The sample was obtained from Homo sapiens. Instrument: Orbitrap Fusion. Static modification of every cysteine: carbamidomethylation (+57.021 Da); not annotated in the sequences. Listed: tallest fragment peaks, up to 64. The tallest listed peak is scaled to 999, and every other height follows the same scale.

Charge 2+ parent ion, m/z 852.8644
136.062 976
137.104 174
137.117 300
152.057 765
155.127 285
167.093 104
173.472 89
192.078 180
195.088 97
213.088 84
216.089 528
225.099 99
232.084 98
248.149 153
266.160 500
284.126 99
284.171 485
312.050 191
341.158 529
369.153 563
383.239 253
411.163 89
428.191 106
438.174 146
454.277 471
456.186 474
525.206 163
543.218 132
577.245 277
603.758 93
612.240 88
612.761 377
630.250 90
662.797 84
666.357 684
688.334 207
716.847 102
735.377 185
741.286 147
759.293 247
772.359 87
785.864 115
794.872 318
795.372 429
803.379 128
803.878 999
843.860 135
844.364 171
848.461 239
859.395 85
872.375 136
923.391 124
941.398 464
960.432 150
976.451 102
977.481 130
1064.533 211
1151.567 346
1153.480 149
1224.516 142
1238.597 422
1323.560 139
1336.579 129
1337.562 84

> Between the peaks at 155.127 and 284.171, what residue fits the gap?
It works out to 129.044, which fits glutamate (E) (residue mass 129.043).

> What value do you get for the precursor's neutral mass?
The value is 1703.714 Da, the product of (m/z − 1.00728) and 2.

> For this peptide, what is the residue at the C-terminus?
Residue: lysine (K).

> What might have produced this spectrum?
1) SSGHSSSELS[Phospho]PDAVEK[Label:13C(6)15N(2)] (prob. 99%)

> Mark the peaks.
137.117 y1-H2O
155.127 y1
167.093 GH-CO internal
195.088 GH internal
213.088 PD internal
225.099 HS internal
266.160 y2-H2O
284.126 PDA internal
284.171 y2
341.158 a4
369.153 b4
383.239 y3
428.191 a5
438.174 b5-H2O
454.277 y4
456.186 b5
525.206 b6-H2O
543.218 b6
577.245 b12-H3PO4++
612.240 b7-H2O
612.761 b13-H3PO4++
630.250 b7
666.357 y6
688.334 y13-H3PO4++
716.847 y14-H3PO4++
735.377 y7-H3PO4
741.286 b8-H2O
759.293 b8
803.878 precursor-H3PO4++
843.860 precursor-H2O++
844.364 precursor-H2O++ iso1
848.461 y8-H3PO4
872.375 b9
941.398 b10-H3PO4
1064.533 y10-H3PO4
1151.567 y11-H3PO4
1153.480 b12-H3PO4
1224.516 b13-H3PO4
1238.597 y12-H3PO4
1336.579 y12
1337.562 y12 iso1

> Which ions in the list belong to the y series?
y1, y2, y3, y4, y6 and y12.

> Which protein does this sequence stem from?
Serine/arginine repetitive matrix protein 2 (SRRM2, Q9UQ35), residues 1378 to 1393.

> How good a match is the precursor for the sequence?
Taking 852.8638 as the calculated m/z, the error equals +0.7 ppm.